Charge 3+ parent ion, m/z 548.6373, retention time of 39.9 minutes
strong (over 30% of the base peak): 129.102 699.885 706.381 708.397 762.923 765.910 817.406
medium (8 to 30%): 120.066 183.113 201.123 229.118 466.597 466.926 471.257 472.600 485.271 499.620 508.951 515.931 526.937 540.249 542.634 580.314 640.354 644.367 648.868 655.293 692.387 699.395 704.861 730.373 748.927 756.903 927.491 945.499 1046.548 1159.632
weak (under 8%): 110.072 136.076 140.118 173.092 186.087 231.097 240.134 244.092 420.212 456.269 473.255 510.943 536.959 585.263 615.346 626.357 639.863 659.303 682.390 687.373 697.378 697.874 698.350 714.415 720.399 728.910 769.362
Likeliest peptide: LDQKLTKSDRPELT (prob. 99%)
Chemical formula: C70H122N20O25
Explained intensity: 60%
Cleavages seen: 11 of 13
Neutral mass: 1642.890 Da
Order not fixed by the main ion series: R10-E12
Fragment ions:
120.066 → y1
201.123 → a2
229.118 → b2
244.092 → internal DQ
472.600 → y12³⁺
473.255 → y8²⁺
485.271 → b4
510.943 → y13³⁺
542.634 → precursor-H2O³⁺
580.314 → y10²⁺
615.346 → y5
644.367 → y11²⁺
697.378 → b12-H2O²⁺
697.874 → b12-NH3²⁺
699.885 → y12-NH3²⁺
706.381 → b12²⁺
708.397 → y12²⁺
730.373 → y6
756.903 → y13-H2O²⁺
762.923 → b13²⁺
765.910 → y13²⁺
817.406 → y7
927.491 → y8-H2O
945.499 → y8
1046.548 → y9
1159.632 → y10

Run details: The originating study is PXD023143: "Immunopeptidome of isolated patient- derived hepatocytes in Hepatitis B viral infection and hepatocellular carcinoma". The sample was obtained from Homo sapiens. Experimental condition: extract: HLA-I bound peptides (immunoprecipitation). Protease digestion: not performed. Run on Orbitrap Fusion Lumos, fragmented with HCD.